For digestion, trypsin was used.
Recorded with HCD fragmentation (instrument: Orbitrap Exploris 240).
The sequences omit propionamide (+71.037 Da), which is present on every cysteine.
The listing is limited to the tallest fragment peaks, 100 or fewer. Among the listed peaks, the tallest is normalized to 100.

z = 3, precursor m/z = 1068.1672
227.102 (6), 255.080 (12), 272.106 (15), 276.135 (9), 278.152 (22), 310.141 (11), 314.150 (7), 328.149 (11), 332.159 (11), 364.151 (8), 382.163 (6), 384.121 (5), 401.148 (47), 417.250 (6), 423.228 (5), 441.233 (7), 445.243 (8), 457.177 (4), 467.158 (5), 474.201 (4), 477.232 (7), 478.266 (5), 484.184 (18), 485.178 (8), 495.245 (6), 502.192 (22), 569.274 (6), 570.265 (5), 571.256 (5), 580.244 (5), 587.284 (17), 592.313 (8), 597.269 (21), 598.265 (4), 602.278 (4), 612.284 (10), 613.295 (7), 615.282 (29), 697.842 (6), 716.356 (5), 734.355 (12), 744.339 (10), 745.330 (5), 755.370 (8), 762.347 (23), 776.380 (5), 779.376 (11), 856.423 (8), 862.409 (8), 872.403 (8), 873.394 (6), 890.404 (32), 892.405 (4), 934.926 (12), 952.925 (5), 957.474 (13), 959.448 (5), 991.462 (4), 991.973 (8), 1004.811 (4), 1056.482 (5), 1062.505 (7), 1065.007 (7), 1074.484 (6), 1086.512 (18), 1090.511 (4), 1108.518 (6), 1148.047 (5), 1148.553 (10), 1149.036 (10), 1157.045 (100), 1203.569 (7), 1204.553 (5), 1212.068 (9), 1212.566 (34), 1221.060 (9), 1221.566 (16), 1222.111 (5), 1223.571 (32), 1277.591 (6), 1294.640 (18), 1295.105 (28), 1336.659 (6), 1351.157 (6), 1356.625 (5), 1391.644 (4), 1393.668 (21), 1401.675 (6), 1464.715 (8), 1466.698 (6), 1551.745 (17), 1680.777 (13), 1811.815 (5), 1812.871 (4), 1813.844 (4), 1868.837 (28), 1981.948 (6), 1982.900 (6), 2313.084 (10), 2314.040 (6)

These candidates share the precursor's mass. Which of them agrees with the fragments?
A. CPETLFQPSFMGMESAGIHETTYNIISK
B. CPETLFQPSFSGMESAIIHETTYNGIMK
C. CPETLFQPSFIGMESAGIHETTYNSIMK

Answer: C (CPETLFQPSFIGMESAGIHETTYNSIMK).

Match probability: 99%
Explained peaks:
- 1157.045: y21²⁺
- 401.148: b3
- 1212.566: y22-NH3²⁺
- 890.404: b7
- 1223.571: y10
- 615.282: b5
- 1868.837: y17
- 762.347: b6
- 278.152: y2
- 502.192: b4
- 1393.668: y12
- 597.269: b5-H2O
- 484.184: b4-H2O
- 1086.512: y9
- 1551.745: y14
- 587.284: a5
- 1221.566: b10
- 272.106: b2
- 1680.777: y15
- 957.474: y8
- 934.926: y17²⁺
- 734.355: a6
- 328.149: internal-PET
- 310.141: internal-PET-H2O
- 332.159: internal-PSF
- 612.284: y10²⁺
- 2313.084: y21
- 1148.553: y21-NH3²⁺
- 744.339: b6-H2O
- 1212.068: y22-H2O²⁺
- 1221.060: y22²⁺
- 276.135: internal-FQ
- 1464.715: y13
- 872.403: b7-H2O
- 862.409: a7
- 592.313: y5
- 856.423: y7
- 445.243: internal-PSFI
- 755.370: y6
- 1062.505: parent-NH3³⁺
- 441.233: internal-PETL
- 1065.007: y19²⁺
- 314.150: internal-PSF-H2O
- 1203.569: b10-H2O
- 873.394: b7-NH3
- 1351.157: y24²⁺
- 1074.484: b9
- 1108.518: y20²⁺
- 1981.948: y18
- 227.102: internal-PE
- 1336.659: y11
- 1401.675: y25²⁺
- 716.356: internal-PETLFQ
- 1056.482: b9-H2O
- 1148.047: y21-H2O²⁺
- 776.380: y14²⁺
- 1204.553: b10-NH3
- 1811.815: y16
- 478.266: y4
- 991.462: y18²⁺
- 474.201: a4
- 1391.644: b12